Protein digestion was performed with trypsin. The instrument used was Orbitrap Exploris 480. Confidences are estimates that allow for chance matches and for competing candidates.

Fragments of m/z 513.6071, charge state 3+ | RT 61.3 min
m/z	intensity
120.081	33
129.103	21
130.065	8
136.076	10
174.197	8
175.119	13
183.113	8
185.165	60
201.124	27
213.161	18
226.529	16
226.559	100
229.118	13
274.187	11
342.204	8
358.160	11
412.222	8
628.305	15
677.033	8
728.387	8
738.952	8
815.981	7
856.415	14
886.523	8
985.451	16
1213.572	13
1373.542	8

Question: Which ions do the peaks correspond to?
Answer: 412.222 y3 +HQK, 628.305 y5 +SE, 856.415 y7 +DI, 985.451 y8 +E, 1213.572 y10 +DL, 213.161 b2 +LV, 129.103 y1-H2O, 185.165 a2, 342.204 internal-IDL, 358.160 internal-DLE

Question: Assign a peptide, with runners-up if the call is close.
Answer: LVIDLEDISEHQK
Conf.: firm